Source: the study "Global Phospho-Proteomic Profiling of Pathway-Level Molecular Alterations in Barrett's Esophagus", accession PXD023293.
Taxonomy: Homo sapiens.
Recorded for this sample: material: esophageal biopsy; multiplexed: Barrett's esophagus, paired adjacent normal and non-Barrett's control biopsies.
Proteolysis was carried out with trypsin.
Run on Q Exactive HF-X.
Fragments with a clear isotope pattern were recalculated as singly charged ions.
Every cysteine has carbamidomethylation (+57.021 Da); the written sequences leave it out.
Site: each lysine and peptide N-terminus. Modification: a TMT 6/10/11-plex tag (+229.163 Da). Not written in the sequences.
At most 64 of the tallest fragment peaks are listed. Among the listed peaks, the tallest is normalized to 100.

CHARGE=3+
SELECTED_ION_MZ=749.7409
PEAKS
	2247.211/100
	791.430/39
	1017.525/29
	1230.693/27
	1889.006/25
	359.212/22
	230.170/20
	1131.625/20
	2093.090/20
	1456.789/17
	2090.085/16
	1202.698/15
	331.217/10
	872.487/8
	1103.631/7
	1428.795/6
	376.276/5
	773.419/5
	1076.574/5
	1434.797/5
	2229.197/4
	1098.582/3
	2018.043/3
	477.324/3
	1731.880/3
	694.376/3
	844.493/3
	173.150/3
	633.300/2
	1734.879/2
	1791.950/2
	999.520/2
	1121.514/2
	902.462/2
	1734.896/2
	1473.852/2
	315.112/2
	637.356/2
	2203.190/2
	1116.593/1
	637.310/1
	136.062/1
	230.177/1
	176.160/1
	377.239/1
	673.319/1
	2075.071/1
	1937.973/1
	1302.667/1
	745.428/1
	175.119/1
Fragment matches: 230.170 = cleaved tag, 315.112 = int PGC, 331.217 = a1, 359.212 = b1, 376.276 = y1, 477.324 = y2, 637.356 = y3, 673.319 = b4, 694.376 = y4, 773.419 = y5-H2O, 791.430 = y5, 872.487 = int PGCTKV, 902.462 = y6-H2O, 999.520 = y7-H2O, 1017.525 = y7, 1098.582 = y8-H2O, 1103.631 = a6, 1116.593 = y8, 1131.625 = b6, 1202.698 = a7, 1230.693 = b7, 1428.795 = a9, 1456.789 = b9, 1473.852 = y9, 1791.950 = y12, 1889.006 = y13, 2247.211 = p
Best match: EPGCTKVPEPGCTK
Match confidence: confident, 99%
Modifications: only the fixed ones
Elemental formula: C88[13C]12H166N21[15N]3O29S2
Calculated monoisotopic mass: 2246.2008 Da
Explained intensity: 82%
Cleavages seen: 11 of 13
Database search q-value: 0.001
From protein: Small proline-rich protein 3 (SPRR3, Q9UBC9)
Taxon: Homo sapiens
Residues the ladder does not order: G3-C4, P8-E9